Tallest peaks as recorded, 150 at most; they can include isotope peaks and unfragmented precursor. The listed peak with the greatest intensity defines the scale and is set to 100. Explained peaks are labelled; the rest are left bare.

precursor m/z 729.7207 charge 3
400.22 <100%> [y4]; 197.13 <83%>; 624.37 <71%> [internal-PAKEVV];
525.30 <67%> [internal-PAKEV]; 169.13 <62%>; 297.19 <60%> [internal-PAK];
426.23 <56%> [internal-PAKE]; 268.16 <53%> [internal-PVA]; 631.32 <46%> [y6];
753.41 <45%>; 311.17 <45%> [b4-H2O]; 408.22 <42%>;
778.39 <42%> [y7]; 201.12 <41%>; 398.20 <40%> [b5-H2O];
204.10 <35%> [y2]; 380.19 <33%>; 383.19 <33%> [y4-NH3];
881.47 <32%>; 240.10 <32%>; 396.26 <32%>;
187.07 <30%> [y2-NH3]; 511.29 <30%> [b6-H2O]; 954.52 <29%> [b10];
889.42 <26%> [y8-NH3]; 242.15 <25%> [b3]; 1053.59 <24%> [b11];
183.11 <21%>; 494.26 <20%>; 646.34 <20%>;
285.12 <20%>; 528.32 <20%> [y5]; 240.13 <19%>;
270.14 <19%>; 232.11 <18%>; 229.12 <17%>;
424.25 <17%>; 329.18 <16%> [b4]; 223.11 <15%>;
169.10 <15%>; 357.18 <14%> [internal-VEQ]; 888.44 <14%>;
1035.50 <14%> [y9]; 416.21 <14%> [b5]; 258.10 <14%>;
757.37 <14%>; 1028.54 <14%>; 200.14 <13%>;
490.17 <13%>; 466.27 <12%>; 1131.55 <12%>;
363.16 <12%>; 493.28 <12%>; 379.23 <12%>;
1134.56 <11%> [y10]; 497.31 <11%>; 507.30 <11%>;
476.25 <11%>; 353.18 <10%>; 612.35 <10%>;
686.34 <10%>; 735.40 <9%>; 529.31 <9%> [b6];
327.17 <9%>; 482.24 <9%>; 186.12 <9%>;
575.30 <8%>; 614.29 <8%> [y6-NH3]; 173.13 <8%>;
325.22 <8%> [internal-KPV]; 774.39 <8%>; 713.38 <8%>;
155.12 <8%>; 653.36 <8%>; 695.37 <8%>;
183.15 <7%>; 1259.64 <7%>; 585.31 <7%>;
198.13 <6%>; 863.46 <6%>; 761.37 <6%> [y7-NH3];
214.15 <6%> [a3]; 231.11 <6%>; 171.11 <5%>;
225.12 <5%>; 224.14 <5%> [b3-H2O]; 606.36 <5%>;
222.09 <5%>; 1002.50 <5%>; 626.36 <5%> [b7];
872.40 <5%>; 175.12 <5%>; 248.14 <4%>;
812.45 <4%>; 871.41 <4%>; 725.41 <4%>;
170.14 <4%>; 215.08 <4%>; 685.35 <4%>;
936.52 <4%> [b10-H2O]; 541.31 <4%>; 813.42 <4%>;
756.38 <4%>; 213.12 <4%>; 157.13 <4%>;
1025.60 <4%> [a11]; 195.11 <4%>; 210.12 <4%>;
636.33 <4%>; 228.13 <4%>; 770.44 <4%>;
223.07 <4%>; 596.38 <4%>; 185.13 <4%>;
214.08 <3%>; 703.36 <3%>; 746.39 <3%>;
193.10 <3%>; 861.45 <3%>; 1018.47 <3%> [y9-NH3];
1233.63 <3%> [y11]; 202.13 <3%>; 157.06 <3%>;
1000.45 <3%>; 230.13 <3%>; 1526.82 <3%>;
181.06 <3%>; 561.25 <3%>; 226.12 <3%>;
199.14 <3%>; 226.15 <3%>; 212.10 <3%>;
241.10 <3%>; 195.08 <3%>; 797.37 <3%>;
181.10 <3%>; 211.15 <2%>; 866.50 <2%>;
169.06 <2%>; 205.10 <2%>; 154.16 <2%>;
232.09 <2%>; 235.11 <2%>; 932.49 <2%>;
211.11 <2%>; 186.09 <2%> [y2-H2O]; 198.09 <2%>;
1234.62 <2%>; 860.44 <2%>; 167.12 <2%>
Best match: GAISSIPAKEVVEQFCKPVAN (confidence 99%)
Mods: none; Monoisotopic mass: 2186.1405 Da; Error: -0.1 ppm; Intensity explained: 46%; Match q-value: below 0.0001; Organism: Priestia megaterium; Residues the ladder does not order: G1-I3, A8-E10, E13-Q14, P18-V19, A20-N21

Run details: The biological material was derived from Priestia megaterium NBRC 15308 = ATCC 14581. The sample: strain: NBRC 15308 (ATCC 14581). Proteolytic enzyme: trypsin. Recorded on Q Exactive.